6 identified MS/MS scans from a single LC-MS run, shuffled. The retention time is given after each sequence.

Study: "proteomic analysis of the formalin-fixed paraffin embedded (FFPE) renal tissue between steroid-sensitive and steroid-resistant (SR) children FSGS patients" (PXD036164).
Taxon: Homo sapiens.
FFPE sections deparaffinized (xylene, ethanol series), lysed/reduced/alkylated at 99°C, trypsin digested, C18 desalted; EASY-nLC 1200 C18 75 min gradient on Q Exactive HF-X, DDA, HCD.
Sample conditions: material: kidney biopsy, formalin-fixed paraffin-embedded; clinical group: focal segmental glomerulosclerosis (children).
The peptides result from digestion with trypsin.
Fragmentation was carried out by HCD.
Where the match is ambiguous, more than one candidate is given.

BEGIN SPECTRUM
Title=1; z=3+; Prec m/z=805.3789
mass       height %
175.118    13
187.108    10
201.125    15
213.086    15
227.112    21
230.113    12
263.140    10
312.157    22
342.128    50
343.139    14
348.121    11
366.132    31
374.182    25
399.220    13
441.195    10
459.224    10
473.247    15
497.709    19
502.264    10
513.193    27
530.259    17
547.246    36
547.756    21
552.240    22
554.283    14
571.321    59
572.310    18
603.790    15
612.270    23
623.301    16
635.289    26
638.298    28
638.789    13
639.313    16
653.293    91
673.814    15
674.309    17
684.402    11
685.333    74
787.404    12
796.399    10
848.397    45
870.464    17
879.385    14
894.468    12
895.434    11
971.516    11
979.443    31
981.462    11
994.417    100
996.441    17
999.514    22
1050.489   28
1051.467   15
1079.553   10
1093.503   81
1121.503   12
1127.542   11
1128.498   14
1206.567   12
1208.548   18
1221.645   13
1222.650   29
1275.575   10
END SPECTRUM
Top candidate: HGEEVTPEDVLSAAMYPDVFAH
Estimated confidence: 0.99
Next best: n/a
Fragment matches:
201.125	int VT
213.086	int PD
227.112	y2
230.113	int SAA
312.157	int PDV
342.128	int PED
374.182	y3
459.224	int PDVF
473.247	y4
497.709	b9²⁺
530.259	int PDVFA
547.246	b10²⁺
552.240	b5
554.283	int PEDVL
603.790	b11²⁺
635.289	b6-H2O
638.298	b12-H2O²⁺
653.293	b6
673.814	b13-H2O²⁺
685.333	y6
848.397	y7
879.385	b8
979.443	y8
981.462	y18²⁺
994.417	b9
1050.489	y9
1121.503	y10
1206.567	b11
1208.548	y11
1275.575	b12-H2O
RT: 68.3 min

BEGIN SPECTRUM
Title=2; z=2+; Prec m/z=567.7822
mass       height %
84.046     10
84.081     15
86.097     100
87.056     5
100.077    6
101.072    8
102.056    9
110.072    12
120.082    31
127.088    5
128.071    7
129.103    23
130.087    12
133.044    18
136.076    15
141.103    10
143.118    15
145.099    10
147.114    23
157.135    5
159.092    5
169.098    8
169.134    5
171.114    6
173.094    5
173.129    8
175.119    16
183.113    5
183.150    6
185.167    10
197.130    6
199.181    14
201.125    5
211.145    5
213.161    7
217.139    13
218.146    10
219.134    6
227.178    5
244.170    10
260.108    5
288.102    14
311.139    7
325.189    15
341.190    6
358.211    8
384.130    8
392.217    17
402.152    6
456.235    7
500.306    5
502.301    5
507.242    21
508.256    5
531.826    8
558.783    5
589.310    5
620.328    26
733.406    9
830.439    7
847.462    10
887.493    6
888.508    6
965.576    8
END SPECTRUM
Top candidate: (+27.99)-VC(+57.02)NLIDSGTK
Estimated confidence: 0.85
Next best: n/a
Fragment matches:
84.081	K-NH3 immonium
86.097	L/I immonium
87.056	N immonium
100.077	a1
128.071	b1
129.103	y1-H2O
130.087	y1-NH3
133.044	C(cam) immonium
147.114	y1
260.108	a2
288.102	b2
358.211	y7-H2O²⁺
384.130	b3-H2O
392.217	y4
402.152	b3
507.242	y5
558.783	p-H2O²⁺
620.328	y6
733.406	y7
830.439	y8-NH3
847.462	y8
RT: 33.3 min

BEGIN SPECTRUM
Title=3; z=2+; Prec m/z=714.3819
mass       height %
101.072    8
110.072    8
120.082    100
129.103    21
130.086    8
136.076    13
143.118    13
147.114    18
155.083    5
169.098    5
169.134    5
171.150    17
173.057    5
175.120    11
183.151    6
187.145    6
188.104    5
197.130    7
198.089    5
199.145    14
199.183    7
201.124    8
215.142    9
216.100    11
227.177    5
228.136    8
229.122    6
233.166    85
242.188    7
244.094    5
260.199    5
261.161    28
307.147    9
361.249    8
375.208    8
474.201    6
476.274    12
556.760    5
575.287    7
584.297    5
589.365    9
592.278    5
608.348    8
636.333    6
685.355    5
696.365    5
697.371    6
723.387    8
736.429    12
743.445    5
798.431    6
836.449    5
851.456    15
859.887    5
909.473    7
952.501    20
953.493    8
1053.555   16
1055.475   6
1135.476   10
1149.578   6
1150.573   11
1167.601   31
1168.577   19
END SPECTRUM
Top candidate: FLNTTDFLDTIK
Estimated confidence: 0.99
Next best: n/a
Fragment matches:
120.082	F immonium
129.103	y1-H2O
130.086	y1-NH3
147.114	y1
187.145	int TI-CO
188.104	int NT-CO
197.130	int TI-H2O
198.089	int NT-H2O
201.124	int LD-CO
215.142	int TI
216.100	int NT
228.136	int LN
229.122	int LD
233.166	a2
242.188	y2-H2O
260.199	y2
261.161	b2
361.249	y3
375.208	b3
476.274	y4
575.287	y10-H2O²⁺
584.297	y10²⁺
589.365	y5
736.429	y6
851.456	y7
952.501	y8
1053.555	y9
1149.578	y10-H2O
1150.573	y10-NH3
1167.601	y10
1168.577	b10
RT: 57.1 min

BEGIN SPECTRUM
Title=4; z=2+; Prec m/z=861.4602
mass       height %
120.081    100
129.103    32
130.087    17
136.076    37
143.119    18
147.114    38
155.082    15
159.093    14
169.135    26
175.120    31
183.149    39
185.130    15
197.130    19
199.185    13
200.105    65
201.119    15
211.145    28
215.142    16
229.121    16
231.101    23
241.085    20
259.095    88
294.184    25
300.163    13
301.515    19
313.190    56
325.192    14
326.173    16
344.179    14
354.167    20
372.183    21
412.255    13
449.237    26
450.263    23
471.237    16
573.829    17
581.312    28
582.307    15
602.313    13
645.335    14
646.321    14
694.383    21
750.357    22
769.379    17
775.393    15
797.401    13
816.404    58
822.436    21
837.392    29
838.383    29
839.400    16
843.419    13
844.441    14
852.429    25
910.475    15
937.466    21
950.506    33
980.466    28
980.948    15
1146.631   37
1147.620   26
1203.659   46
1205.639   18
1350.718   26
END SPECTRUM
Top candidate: EEIFGPVQQIMK(+27.99)FK
Estimated confidence: 0.90
Next best: n/a
Fragment matches:
120.081	F immonium
129.103	y1-H2O
130.087	y1-NH3
147.114	y1
231.101	a2
241.085	b2-H2O
259.095	b2
294.184	y2
344.179	a3
354.167	b3-H2O
372.183	b3
450.263	y3
573.829	y9²⁺
581.312	y4
694.383	y5
852.429	p-H2O²⁺
950.506	y7
1146.631	y9
1203.659	y10
1350.718	y11
RT: 66.1 min

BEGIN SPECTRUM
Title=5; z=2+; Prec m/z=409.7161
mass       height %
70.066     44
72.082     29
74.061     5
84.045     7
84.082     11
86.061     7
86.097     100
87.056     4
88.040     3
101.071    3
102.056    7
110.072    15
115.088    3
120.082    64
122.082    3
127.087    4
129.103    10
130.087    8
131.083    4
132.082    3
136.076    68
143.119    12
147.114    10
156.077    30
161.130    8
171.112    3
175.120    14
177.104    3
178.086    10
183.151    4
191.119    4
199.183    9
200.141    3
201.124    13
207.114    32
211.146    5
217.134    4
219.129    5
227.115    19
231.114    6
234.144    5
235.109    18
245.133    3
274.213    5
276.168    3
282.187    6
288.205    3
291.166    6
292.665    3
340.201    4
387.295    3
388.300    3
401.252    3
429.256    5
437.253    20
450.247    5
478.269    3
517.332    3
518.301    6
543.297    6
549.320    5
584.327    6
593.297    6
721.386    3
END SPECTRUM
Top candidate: YAFPLAH
Estimated confidence: 0.95
Next best: n/a
Fragment matches:
70.066	P immonium
86.097	L/I immonium
110.072	H immonium
120.082	F immonium
136.076	Y immonium
156.077	y1
183.151	int PL-CO
207.114	a2
211.146	int PL
219.129	y4²⁺
227.115	y2
235.109	b2
292.665	y5²⁺
340.201	y3
437.253	y4
584.327	y5
RT: 27.9 min

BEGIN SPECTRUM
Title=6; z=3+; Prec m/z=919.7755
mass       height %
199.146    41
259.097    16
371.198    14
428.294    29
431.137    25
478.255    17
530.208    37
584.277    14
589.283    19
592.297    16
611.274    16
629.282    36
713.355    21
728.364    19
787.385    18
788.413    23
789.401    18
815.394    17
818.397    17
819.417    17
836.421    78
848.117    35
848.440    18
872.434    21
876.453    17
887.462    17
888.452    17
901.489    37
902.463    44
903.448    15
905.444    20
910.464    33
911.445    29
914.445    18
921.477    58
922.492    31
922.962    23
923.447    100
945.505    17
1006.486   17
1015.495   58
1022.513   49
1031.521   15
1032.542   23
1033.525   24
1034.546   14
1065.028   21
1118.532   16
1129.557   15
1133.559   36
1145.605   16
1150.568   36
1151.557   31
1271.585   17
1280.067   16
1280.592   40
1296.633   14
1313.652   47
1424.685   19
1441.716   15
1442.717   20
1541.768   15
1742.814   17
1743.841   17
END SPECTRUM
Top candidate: VVGDEEVWTSDVQYQVSPFNHGHK
Estimated confidence: 0.99
Next best: n/a
Fragment matches:
199.146	b2
371.198	b4
478.255	y4
592.297	y5
611.274	b6-H2O
629.282	b6
728.364	b7
836.421	y7
905.444	y8-H2O
914.445	b8
923.447	y8
1006.486	y17-H2O²⁺
1015.495	y17²⁺
1022.513	y9
1065.028	y18²⁺
1129.557	y19²⁺
1133.559	y10-NH3
1150.568	y10
1271.585	y22-NH3²⁺
1280.067	y22²⁺
1296.633	y11-NH3
1313.652	y11
1424.685	y12-NH3
1441.716	y12
1442.717	y12 iso1
1742.814	y15
RT: 34.4 min